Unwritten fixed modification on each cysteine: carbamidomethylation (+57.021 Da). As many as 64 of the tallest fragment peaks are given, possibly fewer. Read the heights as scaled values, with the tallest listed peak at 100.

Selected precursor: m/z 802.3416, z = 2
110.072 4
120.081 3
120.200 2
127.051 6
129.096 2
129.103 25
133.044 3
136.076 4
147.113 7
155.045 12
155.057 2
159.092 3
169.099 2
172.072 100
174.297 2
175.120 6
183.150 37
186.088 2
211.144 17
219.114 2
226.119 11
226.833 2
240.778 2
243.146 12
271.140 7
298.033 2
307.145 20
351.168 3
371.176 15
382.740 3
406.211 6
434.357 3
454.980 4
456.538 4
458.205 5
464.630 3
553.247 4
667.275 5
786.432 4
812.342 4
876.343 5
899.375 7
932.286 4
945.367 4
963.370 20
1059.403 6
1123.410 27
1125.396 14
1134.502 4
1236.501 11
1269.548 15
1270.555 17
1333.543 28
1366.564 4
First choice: GNVPLCSYCM[Oxidation]VCK - 99%
Modifications: oxidation on M10; Molecular formula: C65H106N18O21S4; Error: +1.5 ppm; Protein: Diacylglycerol kinase epsilon (DGKE, P52429); Position in protein: 130-142; Species: Homo sapiens
Assignments: 147.113 y1, 307.145 y2, 406.211 y3, 553.247 y4, 876.343 y6, 963.370 y7, 1123.410 y8, 1236.501 y9, 1333.543 y10, 667.275 y10 2+, 172.072 b2, 271.140 b3, 129.103 y1-H2O, 812.342 y6-CH4SO, 899.375 y7-CH4SO, 945.367 y7-H2O, 1059.403 y8-CH4SO, 1269.548 y10-CH4SO, 155.045 b2-NH3, 351.168 b4-NH3, 243.146 a3, 183.150 int PL-CO, 211.144 int PL, 371.176 int PLC, 458.205 int PLCS, 133.044 imm C(cam), 136.076 imm Y, 1270.555 y10-CH4SO 13C

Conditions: Sample: Homo sapiens. Experimental condition: strain: HEK293T; material: cells; method: Q Exactive, data-dependent MS/MS. Proteins were subjected to digestion with trypsin. Fragmentation type: HCD.